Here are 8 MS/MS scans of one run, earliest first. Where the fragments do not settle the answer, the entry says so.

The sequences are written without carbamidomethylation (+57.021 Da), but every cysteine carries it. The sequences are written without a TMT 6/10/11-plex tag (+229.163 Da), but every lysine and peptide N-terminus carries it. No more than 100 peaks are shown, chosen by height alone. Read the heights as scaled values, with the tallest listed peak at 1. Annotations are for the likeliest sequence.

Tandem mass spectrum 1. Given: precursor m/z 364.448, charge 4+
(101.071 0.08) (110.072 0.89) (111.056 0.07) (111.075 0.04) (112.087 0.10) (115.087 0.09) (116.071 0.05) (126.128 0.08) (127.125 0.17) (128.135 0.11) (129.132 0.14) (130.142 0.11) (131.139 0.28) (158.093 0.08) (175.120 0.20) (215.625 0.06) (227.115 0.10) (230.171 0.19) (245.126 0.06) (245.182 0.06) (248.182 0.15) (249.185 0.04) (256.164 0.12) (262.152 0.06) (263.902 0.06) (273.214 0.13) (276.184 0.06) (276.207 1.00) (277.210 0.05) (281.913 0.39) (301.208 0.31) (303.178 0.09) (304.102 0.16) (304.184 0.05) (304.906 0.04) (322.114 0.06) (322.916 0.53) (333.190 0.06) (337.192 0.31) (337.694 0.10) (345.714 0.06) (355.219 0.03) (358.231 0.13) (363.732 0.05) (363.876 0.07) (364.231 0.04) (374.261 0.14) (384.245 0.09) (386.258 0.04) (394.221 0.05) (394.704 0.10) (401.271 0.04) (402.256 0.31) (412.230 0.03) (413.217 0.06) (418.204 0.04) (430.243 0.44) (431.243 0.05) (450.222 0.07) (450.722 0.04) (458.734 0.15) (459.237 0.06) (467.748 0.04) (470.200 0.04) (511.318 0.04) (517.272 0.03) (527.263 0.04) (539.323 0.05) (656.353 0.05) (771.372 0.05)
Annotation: [(101.071, "Imm-Q"), (110.072, "Imm-H"), (111.075, "Imm-H M+1"), (112.087, "Imm-R-NH3"), (126.128, "tag reporter"), (127.125, "tag reporter"), (128.135, "tag reporter"), (129.132, "tag reporter"), (130.142, "tag reporter"), (131.139, "tag reporter"), (158.093, "y1-NH3"), (175.120, "y1"), (215.625, "y4 2+"), (230.171, "tag ion"), (245.126, "y2-NH3"), (262.152, "y2"), (273.214, "a1"), (301.208, "b1"), (333.190, "y3"), (337.192, "y6 2+"), (337.694, "y6 2+ M+1"), (374.261, "a2"), (384.245, "b2-H2O"), (394.704, "y7 2+"), (402.256, "b2"), (412.230, "y4-H2O"), (413.217, "y4-NH3"), (430.243, "y4"), (431.243, "y4 M+1"), (450.222, "y8-NH3 2+"), (450.722, "y8-NH3 2+ M+1"), (458.734, "y8 2+"), (459.237, "y8 2+ M+1"), (511.318, "a3"), (527.263, "y9 2+"), (656.353, "y6-NH3"), (771.372, "y7-NH3")]
Peptide: ATHQDSRPASR
Match confidence: confident, 99%
Source protein: Suppressor of SWI4 1 homolog (Ppan, Q91YU8)
Residues whose order the peaks leave open: S6-R7

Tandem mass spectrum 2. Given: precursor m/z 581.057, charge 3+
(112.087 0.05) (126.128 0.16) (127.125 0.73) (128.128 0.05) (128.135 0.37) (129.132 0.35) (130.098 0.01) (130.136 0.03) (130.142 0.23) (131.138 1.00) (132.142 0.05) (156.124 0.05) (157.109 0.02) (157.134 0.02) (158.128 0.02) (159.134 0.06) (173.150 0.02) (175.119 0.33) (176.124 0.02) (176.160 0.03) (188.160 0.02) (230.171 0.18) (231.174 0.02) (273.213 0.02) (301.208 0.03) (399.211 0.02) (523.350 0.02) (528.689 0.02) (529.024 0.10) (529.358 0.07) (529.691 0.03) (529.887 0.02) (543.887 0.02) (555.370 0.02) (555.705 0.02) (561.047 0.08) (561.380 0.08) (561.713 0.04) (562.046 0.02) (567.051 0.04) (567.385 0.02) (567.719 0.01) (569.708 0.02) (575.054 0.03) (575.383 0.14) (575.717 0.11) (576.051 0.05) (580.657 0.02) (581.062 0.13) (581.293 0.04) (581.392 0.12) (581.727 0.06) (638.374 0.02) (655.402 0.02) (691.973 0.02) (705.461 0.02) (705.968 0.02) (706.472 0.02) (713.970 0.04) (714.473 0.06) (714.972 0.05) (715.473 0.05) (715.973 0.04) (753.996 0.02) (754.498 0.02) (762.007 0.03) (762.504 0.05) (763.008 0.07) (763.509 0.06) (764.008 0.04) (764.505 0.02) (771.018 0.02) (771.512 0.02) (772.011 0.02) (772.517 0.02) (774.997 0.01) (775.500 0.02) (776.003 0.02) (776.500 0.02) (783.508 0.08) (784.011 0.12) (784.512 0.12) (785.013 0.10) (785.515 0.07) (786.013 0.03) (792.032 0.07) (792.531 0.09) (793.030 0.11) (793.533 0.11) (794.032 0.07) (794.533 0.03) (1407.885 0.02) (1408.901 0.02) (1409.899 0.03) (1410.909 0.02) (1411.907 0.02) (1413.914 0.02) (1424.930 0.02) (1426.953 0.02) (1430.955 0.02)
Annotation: [(112.087, "Imm-R-NH3"), (126.128, "tag reporter"), (127.125, "tag reporter"), (128.128, "tag reporter"), (128.135, "tag reporter"), (129.132, "tag reporter"), (130.136, "tag reporter"), (130.142, "tag reporter"), (131.138, "tag reporter"), (132.142, "tag reporter M+1"), (157.109, "y1-H2O"), (175.119, "y1"), (176.124, "y1 M+1"), (230.171, "tag ion"), (231.174, "tag ion M+1"), (273.213, "a1"), (301.208, "b1"), (543.887, "b4 2+"), (575.054, "precursor-H2O 3+"), (575.383, "precursor-NH3 3+"), (575.717, "precursor-NH3 3+ M+1"), (576.051, "precursor-NH3 3+ M+2"), (581.062, "precursor 3+"), (581.392, "precursor 3+ M+1"), (581.727, "precursor 3+ M+2"), (638.374, "y6-NH3"), (655.402, "y6")]
Peptide: AAKKPAGVRR
Match confidence: confident, 99%
Source protein: Histone H1.2 (H1-2, P15864)
Residues whose order the peaks leave open: A2-K4, P5-R9

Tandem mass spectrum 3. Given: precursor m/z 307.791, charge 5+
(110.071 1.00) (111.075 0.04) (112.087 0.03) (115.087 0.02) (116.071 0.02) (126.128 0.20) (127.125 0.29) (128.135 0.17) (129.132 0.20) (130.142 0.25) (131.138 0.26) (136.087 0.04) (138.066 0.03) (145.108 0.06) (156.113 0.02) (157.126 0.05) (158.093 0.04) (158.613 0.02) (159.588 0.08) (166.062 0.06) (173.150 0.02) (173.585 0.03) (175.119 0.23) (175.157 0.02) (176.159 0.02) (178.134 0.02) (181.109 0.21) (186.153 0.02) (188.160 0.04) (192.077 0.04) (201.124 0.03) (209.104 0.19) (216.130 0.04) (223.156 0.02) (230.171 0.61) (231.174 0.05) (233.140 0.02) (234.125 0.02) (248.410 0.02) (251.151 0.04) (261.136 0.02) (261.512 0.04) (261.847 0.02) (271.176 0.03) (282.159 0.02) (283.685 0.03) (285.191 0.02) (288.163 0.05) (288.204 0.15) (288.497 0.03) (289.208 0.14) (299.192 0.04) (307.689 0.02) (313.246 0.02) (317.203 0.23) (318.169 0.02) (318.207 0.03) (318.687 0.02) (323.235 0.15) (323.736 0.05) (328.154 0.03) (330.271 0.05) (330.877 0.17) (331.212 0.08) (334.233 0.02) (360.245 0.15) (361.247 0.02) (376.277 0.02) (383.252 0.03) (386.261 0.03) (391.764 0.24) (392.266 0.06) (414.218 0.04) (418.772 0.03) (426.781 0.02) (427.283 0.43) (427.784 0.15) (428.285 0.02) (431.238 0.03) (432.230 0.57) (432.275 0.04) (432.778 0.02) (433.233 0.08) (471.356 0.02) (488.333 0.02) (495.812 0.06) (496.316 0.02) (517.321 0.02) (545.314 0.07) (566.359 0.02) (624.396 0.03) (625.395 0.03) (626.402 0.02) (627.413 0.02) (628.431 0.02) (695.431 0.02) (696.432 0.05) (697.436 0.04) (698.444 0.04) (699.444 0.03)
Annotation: [(110.071, "Imm-H"), (111.075, "Imm-H M+1"), (112.087, "Imm-R-NH3"), (126.128, "tag reporter"), (127.125, "tag reporter"), (128.135, "tag reporter"), (129.132, "tag reporter"), (130.142, "tag reporter"), (131.138, "tag reporter"), (223.156, "int HL-CO"), (230.171, "tag ion"), (231.174, "tag ion M+1"), (251.151, "int HL"), (261.512, "y4 3+"), (261.847, "y4 3+ M+1"), (285.191, "y5 3+"), (317.203, "b1"), (318.207, "b1 M+1"), (376.277, "y1"), (383.252, "y4-NH3 2+"), (391.764, "y4 2+"), (392.266, "y4 2+ M+1"), (414.218, "b2-H2O"), (418.772, "y5-NH3 2+"), (427.283, "y5 2+"), (427.784, "y5 2+ M+1"), (428.285, "y5 2+ M+2"), (432.230, "b2"), (433.233, "b2 M+1")]
Peptide: SDHLALHRK
Match confidence: tentative, 50%
Competing matches: SDLHALHRK - doubtful, 30%
The peaks leave doubt about the order of one residue pair.

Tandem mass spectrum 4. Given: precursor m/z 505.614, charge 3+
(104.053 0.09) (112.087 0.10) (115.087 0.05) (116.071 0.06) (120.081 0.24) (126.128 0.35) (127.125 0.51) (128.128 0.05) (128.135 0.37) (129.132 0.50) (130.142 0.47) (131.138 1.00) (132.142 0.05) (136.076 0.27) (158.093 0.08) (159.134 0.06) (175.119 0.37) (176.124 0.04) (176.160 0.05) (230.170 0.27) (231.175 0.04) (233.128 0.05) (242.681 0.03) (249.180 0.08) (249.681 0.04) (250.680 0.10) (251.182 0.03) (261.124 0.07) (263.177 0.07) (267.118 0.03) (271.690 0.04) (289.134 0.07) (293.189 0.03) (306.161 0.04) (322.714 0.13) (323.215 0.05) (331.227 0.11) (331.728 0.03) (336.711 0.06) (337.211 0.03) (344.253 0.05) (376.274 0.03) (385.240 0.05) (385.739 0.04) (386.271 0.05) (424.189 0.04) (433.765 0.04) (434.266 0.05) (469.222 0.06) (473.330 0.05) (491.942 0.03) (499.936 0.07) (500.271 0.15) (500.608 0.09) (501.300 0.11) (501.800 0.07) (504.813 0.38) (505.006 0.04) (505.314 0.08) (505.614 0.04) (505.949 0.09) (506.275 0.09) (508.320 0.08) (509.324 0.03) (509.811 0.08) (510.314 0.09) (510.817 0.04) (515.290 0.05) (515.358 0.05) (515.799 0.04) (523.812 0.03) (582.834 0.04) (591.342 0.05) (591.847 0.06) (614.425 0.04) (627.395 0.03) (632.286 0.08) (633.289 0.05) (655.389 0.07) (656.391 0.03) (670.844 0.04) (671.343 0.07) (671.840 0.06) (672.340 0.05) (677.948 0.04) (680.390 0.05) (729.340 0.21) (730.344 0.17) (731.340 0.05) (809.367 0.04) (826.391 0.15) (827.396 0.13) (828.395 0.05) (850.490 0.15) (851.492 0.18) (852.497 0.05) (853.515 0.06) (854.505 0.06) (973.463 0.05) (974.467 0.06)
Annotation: [(104.053, "Imm-M"), (112.087, "Imm-R-NH3"), (120.081, "Imm-F"), (126.128, "tag reporter"), (127.125, "tag reporter"), (128.128, "tag reporter"), (128.135, "tag reporter"), (129.132, "tag reporter"), (130.142, "tag reporter"), (131.138, "tag reporter"), (132.142, "tag reporter M+1"), (136.076, "Imm-Y"), (158.093, "y1-NH3"), (175.119, "y1"), (176.124, "y1 M+1"), (230.170, "tag ion"), (231.175, "tag ion M+1"), (263.177, "b2-NH3 2+"), (271.690, "b2 2+"), (289.134, "y2-NH3"), (306.161, "y2"), (336.711, "b3-NH3 2+"), (337.211, "b3-NH3 2+ M+1"), (385.240, "b4-NH3 2+"), (385.739, "b4-NH3 2+ M+1"), (386.271, "b1"), (424.189, "int PYY"), (433.765, "b5-NH3 2+"), (469.222, "y3"), (499.936, "precursor-NH3 3+"), (505.614, "precursor 3+"), (515.290, "b6-NH3 2+"), (523.812, "b6 2+"), (632.286, "y4"), (633.289, "y4 M+1"), (729.340, "y5"), (730.344, "y5 M+1"), (731.340, "y5 M+2"), (809.367, "y6-NH3"), (826.391, "y6"), (827.396, "y6 M+1"), (828.395, "y6 M+2"), (973.463, "y7")]
Peptide: RRFPPYYMR
Match confidence: confident, 99%
Source protein: Y-box-binding protein 1 (Ybx1, P62960)
Residues whose order the peaks leave open: none

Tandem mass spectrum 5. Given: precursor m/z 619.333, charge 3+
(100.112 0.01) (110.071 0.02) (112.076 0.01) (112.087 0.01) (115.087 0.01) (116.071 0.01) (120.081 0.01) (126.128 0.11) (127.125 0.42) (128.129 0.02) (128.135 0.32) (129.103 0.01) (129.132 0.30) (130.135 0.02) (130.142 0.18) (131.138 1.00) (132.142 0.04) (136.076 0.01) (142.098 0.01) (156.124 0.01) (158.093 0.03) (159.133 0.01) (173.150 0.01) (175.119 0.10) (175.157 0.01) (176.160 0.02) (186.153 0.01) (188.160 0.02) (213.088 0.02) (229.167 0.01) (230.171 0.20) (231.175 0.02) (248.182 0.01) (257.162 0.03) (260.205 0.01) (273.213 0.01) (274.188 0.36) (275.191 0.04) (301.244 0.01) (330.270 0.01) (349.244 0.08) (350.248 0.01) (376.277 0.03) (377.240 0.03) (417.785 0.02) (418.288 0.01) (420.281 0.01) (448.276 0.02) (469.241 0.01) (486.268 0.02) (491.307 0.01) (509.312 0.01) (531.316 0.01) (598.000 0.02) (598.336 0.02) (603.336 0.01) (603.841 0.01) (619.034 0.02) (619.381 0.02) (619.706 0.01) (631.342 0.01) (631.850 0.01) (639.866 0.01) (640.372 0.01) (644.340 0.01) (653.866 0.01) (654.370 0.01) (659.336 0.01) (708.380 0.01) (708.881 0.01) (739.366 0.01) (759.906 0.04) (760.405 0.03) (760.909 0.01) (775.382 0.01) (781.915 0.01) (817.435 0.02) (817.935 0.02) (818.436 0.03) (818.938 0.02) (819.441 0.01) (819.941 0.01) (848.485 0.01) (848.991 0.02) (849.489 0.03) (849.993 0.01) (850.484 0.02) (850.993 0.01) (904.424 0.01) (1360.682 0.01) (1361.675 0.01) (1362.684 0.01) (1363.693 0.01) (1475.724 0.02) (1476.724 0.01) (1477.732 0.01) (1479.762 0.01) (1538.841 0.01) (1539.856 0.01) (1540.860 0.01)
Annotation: [(112.087, "Imm-R-NH3"), (120.081, "Imm-F"), (126.128, "tag reporter"), (127.125, "tag reporter"), (128.129, "tag reporter"), (128.135, "tag reporter"), (129.132, "tag reporter"), (130.135, "tag reporter"), (130.142, "tag reporter"), (131.138, "tag reporter"), (132.142, "tag reporter M+1"), (158.093, "y1-NH3"), (175.119, "y1"), (213.088, "int PD"), (230.171, "tag ion"), (231.175, "tag ion M+1"), (257.162, "y2-NH3"), (274.188, "y2"), (275.191, "y2 M+1"), (349.244, "a1"), (350.248, "a1 M+1"), (377.240, "b1"), (420.281, "a2"), (448.276, "b2"), (469.241, "y4-NH3"), (486.268, "y4"), (531.316, "b3-CH4SO"), (598.000, "precursor-CH4SO 3+"), (598.336, "precursor-CH4SO 3+ M+1"), (631.342, "y9 2+"), (644.340, "y6"), (775.382, "y7"), (904.424, "y8"), (1479.762, "y11")]
Peptide: FAM(ox)KEMGTPDVR
Match confidence: confident, 99%
Source protein: Large ribosomal subunit protein eL31 (Rpl31, P62900)
Residues whose order the peaks leave open: G7-T8, P9-D10

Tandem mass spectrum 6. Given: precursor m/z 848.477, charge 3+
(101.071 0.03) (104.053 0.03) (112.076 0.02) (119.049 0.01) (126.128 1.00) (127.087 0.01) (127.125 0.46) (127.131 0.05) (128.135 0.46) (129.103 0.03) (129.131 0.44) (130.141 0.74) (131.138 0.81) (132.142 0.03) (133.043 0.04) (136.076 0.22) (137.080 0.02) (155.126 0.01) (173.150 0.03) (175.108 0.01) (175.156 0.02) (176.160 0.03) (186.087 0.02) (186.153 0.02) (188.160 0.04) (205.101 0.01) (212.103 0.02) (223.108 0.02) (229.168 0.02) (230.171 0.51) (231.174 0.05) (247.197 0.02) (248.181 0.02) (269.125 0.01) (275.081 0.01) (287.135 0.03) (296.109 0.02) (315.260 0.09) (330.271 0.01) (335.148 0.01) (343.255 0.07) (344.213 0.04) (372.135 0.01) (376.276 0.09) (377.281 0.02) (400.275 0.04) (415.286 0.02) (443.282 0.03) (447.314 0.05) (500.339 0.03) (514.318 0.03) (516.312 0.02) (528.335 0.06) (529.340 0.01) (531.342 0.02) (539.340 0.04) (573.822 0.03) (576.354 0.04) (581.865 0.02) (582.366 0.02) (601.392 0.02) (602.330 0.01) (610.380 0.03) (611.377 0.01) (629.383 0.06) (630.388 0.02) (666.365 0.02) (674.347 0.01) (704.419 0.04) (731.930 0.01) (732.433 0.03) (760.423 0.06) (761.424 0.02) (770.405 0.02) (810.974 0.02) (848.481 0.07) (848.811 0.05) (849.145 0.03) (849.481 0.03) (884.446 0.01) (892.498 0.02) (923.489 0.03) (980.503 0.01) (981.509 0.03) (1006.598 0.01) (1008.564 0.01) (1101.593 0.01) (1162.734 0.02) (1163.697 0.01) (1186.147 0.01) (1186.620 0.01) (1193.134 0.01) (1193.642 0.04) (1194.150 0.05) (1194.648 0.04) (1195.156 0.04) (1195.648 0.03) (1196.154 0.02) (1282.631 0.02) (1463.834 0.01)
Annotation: [(101.071, "Imm-Q"), (104.053, "Imm-M"), (126.128, "tag reporter"), (127.125, "tag reporter"), (127.131, "tag reporter"), (128.135, "tag reporter"), (129.131, "tag reporter"), (130.141, "tag reporter"), (131.138, "tag reporter"), (132.142, "tag reporter M+1"), (136.076, "Imm-Y"), (137.080, "Imm-Y M+1"), (230.171, "tag ion"), (231.174, "tag ion M+1"), (269.125, "int GQT-H2O"), (287.135, "int GQT"), (315.260, "a1"), (343.255, "b1"), (376.276, "y1"), (377.281, "y1 M+1"), (400.275, "b2"), (447.314, "y2"), (500.339, "a3"), (528.335, "b3"), (529.340, "b3 M+1"), (531.342, "y5 2+"), (576.354, "y3"), (581.865, "y6 2+"), (582.366, "y6 2+ M+1"), (601.392, "a4"), (629.383, "b4"), (630.388, "b4 M+1"), (704.419, "y4"), (731.930, "y10 2+"), (760.423, "b5"), (761.424, "b5 M+1"), (810.974, "y12 2+"), (848.481, "precursor 3+"), (848.811, "precursor 3+ M+1"), (849.145, "precursor 3+ M+2"), (849.481, "precursor 3+ M+3"), (892.498, "y13 2+"), (923.489, "b6"), (980.503, "b7"), (1008.564, "y15 2+"), (1162.734, "y6"), (1282.631, "b11")]
Peptide: IGQTMYGTGSGVTKQEAK
Match confidence: confident, 99%
Source protein: Interferon-induced, double-stranded RNA-activated protein kinase (Eif2ak2, Q03963)
Residues whose order the peaks leave open: G9-G11

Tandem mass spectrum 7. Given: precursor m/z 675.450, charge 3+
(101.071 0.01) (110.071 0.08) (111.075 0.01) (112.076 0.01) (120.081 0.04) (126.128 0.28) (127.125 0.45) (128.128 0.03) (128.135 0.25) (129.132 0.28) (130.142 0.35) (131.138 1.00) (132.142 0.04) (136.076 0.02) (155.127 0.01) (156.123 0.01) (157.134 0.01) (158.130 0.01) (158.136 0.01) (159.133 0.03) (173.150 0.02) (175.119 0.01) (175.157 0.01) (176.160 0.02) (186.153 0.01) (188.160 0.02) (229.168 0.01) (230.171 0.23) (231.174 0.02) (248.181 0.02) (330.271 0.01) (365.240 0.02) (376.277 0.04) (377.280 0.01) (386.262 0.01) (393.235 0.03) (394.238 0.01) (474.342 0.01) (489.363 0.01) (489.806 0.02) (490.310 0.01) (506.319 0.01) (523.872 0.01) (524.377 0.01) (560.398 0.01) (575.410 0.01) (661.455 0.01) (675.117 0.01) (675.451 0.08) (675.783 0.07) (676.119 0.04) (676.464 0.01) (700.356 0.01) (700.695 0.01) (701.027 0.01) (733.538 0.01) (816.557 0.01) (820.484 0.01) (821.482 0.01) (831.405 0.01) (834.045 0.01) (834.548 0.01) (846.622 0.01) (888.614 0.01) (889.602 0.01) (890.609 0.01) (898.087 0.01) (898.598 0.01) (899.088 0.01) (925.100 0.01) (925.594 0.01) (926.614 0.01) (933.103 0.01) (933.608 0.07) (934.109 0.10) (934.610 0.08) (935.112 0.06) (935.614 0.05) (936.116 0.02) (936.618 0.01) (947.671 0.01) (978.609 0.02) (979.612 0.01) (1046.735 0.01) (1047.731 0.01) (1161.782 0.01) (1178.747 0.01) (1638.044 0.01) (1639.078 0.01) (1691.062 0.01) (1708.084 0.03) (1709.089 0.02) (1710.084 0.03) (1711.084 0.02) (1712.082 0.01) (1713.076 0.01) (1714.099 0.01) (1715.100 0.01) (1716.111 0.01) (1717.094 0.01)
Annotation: [(126.128, "tag reporter"), (127.125, "tag reporter"), (128.128, "tag reporter"), (128.135, "tag reporter"), (129.132, "tag reporter"), (130.142, "tag reporter"), (131.138, "tag reporter"), (132.142, "tag reporter M+1"), (136.076, "Imm-Y"), (230.171, "tag ion"), (231.174, "tag ion M+1"), (365.240, "a1"), (376.277, "y1"), (377.280, "y1 M+1"), (393.235, "b1"), (394.238, "b1 M+1"), (474.342, "y4 2+"), (489.806, "b4 2+"), (490.310, "b4 2+ M+1"), (506.319, "b2"), (523.872, "y5 2+"), (524.377, "y5 2+ M+1"), (675.451, "precursor 3+"), (675.783, "precursor 3+ M+1"), (676.119, "precursor 3+ M+2"), (733.538, "y2"), (816.557, "y8 2+"), (846.622, "y3"), (947.671, "y4"), (978.609, "b4"), (979.612, "b4 M+1"), (1046.735, "y5"), (1047.731, "y5 M+1"), (1161.782, "y6")]
Peptide: YLKDVTLKK
Match confidence: confident, 99%
Residues whose order the peaks leave open: none

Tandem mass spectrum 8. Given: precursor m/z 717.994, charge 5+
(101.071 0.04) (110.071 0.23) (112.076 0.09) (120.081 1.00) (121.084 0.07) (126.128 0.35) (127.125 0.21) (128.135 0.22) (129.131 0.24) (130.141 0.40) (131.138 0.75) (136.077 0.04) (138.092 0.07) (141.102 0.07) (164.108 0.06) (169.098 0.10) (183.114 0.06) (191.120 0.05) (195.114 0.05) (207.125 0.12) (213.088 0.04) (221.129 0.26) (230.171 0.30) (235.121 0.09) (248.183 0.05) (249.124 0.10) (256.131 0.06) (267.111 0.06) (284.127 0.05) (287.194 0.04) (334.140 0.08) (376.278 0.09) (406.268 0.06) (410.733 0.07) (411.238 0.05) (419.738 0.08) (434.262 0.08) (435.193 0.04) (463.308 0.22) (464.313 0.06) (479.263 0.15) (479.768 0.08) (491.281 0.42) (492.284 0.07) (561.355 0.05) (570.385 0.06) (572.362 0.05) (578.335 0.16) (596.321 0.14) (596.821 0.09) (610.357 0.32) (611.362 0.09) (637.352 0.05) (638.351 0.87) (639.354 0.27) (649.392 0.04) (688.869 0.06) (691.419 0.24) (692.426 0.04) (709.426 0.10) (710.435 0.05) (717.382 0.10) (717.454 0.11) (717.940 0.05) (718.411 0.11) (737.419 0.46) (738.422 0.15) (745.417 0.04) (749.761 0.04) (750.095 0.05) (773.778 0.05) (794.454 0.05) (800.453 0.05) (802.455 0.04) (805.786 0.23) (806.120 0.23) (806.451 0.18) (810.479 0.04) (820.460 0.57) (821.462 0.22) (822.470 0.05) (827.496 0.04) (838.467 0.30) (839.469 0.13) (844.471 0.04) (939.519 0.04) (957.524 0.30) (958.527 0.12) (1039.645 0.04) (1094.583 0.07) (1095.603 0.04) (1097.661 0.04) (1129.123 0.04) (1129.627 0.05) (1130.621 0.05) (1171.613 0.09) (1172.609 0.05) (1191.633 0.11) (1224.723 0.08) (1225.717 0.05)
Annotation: [(101.071, "Imm-Q"), (110.071, "Imm-H"), (120.081, "Imm-F"), (121.084, "Imm-F M+1"), (126.128, "tag reporter"), (127.125, "tag reporter"), (128.135, "tag reporter"), (129.131, "tag reporter"), (130.141, "tag reporter"), (131.138, "tag reporter"), (141.102, "int PA-CO"), (169.098, "int PA"), (207.125, "int PH-CO"), (213.088, "int DP"), (221.129, "int TF-CO"), (230.171, "tag ion"), (235.121, "int PH"), (249.124, "int TF"), (256.131, "int PAS"), (267.111, "int HE"), (284.127, "int ADP"), (287.194, "b1"), (334.140, "int FAD"), (376.278, "y1"), (406.268, "a2"), (410.733, "y5 2+"), (411.238, "y5 2+ M+1"), (434.262, "b2"), (463.308, "y2"), (464.313, "y2 M+1"), (479.263, "y6 2+"), (479.768, "y6 2+ M+1"), (491.281, "b3"), (492.284, "b3 M+1"), (572.362, "int VDK"), (578.335, "y3"), (596.321, "y8 2+"), (596.821, "y8 2+ M+1"), (610.357, "a4"), (611.362, "a4 M+1"), (638.351, "b4"), (639.354, "b4 M+1"), (688.869, "y10 2+"), (691.419, "y4"), (692.426, "y4 M+1"), (709.426, "a5"), (710.435, "a5 M+1"), (737.419, "b5"), (738.422, "b5 M+1"), (749.761, "y16 3+"), (750.095, "y16 3+ M+1"), (802.455, "y5-H2O"), (805.786, "y18 3+"), (806.120, "y18 3+ M+1"), (806.451, "y18 3+ M+2"), (810.479, "a6"), (820.460, "y5"), (821.462, "y5 M+1"), (822.470, "y5 M+2"), (838.467, "b6"), (839.469, "b6 M+1"), (939.519, "y6-H2O"), (957.524, "y6"), (958.527, "y6 M+1"), (1094.583, "y7"), (1171.613, "b9"), (1172.609, "b9 M+1"), (1191.633, "y8")]
Peptide: GFGFVTFADPASVDKVLGQPHHELDSK
Match confidence: confident, 99%
Source protein: RNA-binding protein Musashi homolog 2 (Msi2, Q920Q6)
Residues whose order the peaks leave open: F7-D9, P10-A11, S12-L17, G18-Q19

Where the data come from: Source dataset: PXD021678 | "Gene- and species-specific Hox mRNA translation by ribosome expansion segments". Sample from Mus musculus. Conditions of this sample: strain: C3H/10T1/2; material: cell lysate; extract: 4xS1m aptamer RNA pulldown, RNase A eluate. Protease used: trypsin. Fragmentation by HCD; spectra measured on LTQ Orbitrap Elite.